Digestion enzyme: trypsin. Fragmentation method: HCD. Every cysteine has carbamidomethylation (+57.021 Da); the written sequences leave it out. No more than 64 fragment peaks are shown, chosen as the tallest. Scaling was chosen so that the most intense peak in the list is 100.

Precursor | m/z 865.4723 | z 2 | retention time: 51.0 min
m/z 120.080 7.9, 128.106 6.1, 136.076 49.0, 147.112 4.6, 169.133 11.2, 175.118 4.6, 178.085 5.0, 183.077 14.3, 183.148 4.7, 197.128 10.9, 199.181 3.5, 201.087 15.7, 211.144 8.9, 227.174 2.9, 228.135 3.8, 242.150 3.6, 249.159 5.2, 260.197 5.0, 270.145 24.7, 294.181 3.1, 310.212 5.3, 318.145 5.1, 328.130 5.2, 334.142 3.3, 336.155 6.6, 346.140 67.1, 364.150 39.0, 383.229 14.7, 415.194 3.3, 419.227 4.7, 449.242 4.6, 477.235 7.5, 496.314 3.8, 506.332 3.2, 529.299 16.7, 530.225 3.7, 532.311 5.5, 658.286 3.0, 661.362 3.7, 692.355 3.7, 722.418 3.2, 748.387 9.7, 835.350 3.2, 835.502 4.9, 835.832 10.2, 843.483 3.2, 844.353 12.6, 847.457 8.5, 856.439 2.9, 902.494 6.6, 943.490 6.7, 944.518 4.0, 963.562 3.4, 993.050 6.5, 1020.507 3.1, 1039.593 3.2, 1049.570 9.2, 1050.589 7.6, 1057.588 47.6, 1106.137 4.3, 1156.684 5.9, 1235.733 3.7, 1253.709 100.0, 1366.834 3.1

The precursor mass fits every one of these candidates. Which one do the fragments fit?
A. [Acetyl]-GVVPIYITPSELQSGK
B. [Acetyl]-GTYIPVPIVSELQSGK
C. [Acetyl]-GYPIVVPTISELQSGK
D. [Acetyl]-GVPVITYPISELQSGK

B, that is, [Acetyl]-GTYIPVPIVSELQSGK.

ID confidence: 99%
Annotation:
136.076 → immonium Y
147.112 → y1
169.133 → PV-CO internal
183.077 → b2-H2O
183.148 → IP-CO internal
197.128 → PV internal
201.087 → b2
211.144 → IP internal
242.150 → LQ internal
294.181 → PVP internal
310.212 → IPV internal
336.155 → a3
346.140 → b3-H2O
364.150 → b3
419.227 → y4
449.242 → a4
477.235 → b4
506.332 → PVPIV internal
529.299 → y10++
532.311 → y5
661.362 → y6
748.387 → y7
847.457 → y8
1039.593 → y10-H2O
1057.588 → y10
1253.709 → y12